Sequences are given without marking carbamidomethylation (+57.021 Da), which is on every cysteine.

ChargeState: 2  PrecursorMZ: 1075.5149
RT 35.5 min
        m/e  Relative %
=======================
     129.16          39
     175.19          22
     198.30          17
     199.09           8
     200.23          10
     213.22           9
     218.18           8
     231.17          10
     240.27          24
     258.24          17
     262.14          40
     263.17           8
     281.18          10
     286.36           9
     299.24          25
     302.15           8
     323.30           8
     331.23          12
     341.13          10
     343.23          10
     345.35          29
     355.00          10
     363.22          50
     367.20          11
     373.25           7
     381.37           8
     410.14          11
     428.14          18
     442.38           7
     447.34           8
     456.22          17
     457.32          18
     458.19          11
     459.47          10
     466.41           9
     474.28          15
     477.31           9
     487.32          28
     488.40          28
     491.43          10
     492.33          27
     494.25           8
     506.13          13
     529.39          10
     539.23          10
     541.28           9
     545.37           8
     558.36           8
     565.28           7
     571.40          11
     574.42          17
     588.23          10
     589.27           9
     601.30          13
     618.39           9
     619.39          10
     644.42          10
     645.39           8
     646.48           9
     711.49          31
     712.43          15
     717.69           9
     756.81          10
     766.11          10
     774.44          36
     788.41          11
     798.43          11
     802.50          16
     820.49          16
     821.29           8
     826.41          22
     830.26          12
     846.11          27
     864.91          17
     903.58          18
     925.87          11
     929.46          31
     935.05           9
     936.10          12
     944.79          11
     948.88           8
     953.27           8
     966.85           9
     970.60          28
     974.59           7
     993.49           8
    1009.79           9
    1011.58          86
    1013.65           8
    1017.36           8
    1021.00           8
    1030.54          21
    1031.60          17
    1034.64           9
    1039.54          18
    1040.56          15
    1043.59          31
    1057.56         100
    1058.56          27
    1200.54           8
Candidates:
1) M[Oxidation]NTEKPSVAHNVDHNEIAK: 0.99
Share of listed intensity explained: 26%; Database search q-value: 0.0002
Fragment matches: 129.16 (y_1-H2O), 200.23 (y_2-H2O), 218.18 (y_2), 262.14 (b_2), 331.23 (y_3), 345.35 (b_3-H2O), 363.22 (b_3), 442.38 (y_4-H2O), 474.28 (b_4-H2O), 492.33 (b_4), 574.42 (y_5), 711.49 (y_6), 712.43 (y_6 isotope), 717.69 (y_13 2+ or b_6), 766.11 (y_14 2+), 826.41 (y_7), 830.26 (y_15 2+), 903.58 (b_8), 974.59 (b_9), 1039.54 (y_9), 1040.56 (y_9 isotope)

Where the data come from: Biological source: Salmonella phage SPN3US. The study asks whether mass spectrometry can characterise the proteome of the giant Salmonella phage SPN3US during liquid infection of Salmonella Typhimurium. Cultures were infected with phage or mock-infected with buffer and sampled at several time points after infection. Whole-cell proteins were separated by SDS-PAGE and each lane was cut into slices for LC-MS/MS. Conditions of this sample: material: cells; medium: M9CA medium with glucose. Digestion protease: trypsin. The instrument used was Orbitrap Fusion Lumos. The fragment scans are low resolution (about ±0.5 m/z).